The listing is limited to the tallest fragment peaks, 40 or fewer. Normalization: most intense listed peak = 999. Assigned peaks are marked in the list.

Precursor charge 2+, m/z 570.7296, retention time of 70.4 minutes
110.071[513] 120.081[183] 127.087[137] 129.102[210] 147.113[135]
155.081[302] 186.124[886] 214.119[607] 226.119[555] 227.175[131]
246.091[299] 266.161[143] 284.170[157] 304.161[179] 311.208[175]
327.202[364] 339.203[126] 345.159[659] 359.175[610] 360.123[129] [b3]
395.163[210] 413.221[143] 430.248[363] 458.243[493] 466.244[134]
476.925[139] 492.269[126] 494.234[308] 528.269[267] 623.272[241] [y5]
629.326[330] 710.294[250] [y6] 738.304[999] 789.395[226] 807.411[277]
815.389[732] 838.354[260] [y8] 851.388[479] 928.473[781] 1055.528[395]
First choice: [Acetyl]-MEGASAEC[Methylthio]VR - good
Mods: acetylation on the N-terminus and methylthio (MMTS) blocking on C8
Calculated monoisotopic mass: 1139.4410 Da
Precursor error: +3.2 ppm
Bonds covered: 4 of 9
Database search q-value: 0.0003
Protein's organism: Rattus norvegicus
Stretches of unproven order: M1-E2, A6-R10

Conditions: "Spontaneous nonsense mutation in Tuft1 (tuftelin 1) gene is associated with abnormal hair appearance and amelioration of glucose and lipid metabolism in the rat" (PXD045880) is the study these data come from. The sample material stems from Rattus norvegicus. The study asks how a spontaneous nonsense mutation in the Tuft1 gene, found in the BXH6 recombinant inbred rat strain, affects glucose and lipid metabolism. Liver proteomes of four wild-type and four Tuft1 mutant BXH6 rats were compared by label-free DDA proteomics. Conditions of this sample: strain: BXH6 recombinant inbred; material: liver; genotype: wild type. Protein digestion was performed with trypsin. Setup: Orbitrap Exploris 480, HCD.